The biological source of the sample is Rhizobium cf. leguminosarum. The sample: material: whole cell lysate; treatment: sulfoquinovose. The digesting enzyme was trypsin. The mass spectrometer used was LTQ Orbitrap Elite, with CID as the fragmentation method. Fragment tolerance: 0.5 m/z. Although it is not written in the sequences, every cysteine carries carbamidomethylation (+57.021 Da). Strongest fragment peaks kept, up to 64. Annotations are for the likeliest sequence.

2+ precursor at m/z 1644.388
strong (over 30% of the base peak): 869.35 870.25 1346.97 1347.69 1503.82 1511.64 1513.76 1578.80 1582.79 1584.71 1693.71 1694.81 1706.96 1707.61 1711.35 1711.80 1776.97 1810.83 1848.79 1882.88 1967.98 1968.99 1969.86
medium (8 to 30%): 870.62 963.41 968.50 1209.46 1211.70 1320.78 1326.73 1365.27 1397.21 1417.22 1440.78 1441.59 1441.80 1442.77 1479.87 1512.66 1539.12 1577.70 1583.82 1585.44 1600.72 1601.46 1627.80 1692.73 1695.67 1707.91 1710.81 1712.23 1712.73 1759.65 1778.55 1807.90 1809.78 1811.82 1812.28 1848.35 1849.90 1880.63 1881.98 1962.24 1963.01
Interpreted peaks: 869.35 is y9; 968.50 is y10; 1211.70 is y12; 1326.73 is y13; 1440.78 is y14; 1511.64 is y15; 1582.79 is y16; 1710.81 is y17; 1809.78 is y18; 1967.98 is y20; 1346.97 is y27 2+; 1320.78 is b14; 1577.70 is b17; 1776.97 is b19; 1962.24 is b21; 870.25 is y9 iso1; 1512.66 is y15 iso1; 1583.82 is y16 iso1
Candidate peptides:
- IVAGVGVPQLAAIMSAVQAANDQDVPVIADGGIK - 90%
Modified residues: none
Cleavages seen: 11 of 33
Neutral mass: 3286.761 Da